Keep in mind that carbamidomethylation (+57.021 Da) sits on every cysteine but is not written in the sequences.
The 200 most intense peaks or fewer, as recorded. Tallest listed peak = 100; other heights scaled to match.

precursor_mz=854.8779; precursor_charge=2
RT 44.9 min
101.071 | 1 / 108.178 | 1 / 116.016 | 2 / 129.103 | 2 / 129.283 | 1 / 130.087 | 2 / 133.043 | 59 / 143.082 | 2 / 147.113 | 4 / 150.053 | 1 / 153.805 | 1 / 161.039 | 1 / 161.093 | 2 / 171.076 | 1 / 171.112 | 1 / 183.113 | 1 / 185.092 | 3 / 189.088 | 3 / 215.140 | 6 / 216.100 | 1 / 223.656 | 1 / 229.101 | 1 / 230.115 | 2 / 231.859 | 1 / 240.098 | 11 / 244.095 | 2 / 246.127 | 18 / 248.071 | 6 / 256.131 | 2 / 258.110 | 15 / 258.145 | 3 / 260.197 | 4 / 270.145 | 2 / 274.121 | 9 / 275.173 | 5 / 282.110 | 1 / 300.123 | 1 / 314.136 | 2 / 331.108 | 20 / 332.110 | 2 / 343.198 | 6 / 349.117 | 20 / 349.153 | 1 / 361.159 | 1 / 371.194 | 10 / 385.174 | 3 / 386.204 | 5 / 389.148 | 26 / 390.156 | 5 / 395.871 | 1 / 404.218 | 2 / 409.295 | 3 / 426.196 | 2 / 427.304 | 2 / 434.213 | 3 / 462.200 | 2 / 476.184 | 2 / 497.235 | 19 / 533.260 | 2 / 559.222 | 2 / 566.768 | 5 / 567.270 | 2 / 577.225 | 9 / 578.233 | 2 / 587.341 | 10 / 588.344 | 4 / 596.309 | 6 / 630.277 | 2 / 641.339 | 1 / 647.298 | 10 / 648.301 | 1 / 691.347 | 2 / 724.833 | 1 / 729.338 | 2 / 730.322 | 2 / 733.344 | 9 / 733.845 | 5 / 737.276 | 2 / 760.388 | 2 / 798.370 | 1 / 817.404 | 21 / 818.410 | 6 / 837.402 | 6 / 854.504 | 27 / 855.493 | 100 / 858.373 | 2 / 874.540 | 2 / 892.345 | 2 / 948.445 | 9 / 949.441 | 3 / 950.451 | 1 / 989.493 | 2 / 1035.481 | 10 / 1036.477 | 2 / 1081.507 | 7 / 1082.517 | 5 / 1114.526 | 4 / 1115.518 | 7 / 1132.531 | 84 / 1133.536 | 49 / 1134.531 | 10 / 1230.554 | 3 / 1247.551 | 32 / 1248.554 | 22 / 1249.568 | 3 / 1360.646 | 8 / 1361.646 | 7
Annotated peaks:
101.071 → immonium Q
129.103 → y1-H2O
130.087 → y1-NH3
133.043 → immonium C(cam)
147.113 → y1
161.093 → a2
171.076 → b2-H2O
171.112 → int GL
185.092 → int PS
189.088 → b2
216.100 → int NE-CO
230.115 → int EQ-CO
240.098 → int EQ-H2O
244.095 → int NE
246.127 → int CI-CO
248.071 → int SC
258.110 → int EQ
258.145 → y2-NH3
274.121 → int CI
275.173 → y2
331.108 → b3-H2O
332.110 → b3-H2O+i
349.117 → b3
386.204 → y3-H2O
389.148 → int CID
404.218 → y3
462.200 → b4
476.184 → int SCID
533.260 → y4
559.222 → b5-H2O
566.768 → y10²⁺
567.270 → y10²⁺+i
577.225 → b5
578.233 → b5+i
630.277 → y5-NH3
647.298 → y5
648.301 → y5+i
760.388 → y6
817.404 → y7
818.410 → y7+i
892.345 → b8
948.445 → y8
949.441 → y8+i
950.451 → y8+2i
1035.481 → y9
1036.477 → y9+i
1114.526 → y10-H2O
1115.518 → y10-NH3
1132.531 → y10
1133.536 → y10+i
1134.531 → y10+2i
1230.554 → y11-NH3
1247.551 → y11
1248.554 → y11+i
1360.646 → y12
1361.646 → y12+i
Assignment: TSCIDPSMGLNEEQK [99%]
Modifications: only the fixed ones; Theoretical neutral mass: 1707.7444 Da; Intensity explained: 65%; Protein: Isobutyryl-CoA dehydrogenase, mitochondrial (ACAD8, Q9UKU7); Location: 32-46; Organism: Homo sapiens; Residues whose order the peaks leave open: T1-S2

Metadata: The origin of the sample is Homo sapiens. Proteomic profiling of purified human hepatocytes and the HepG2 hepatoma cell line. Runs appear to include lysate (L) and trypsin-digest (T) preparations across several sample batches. Sample conditions: method: Q Exactive, LC-MS/MS. Fragmentation mode: HCD.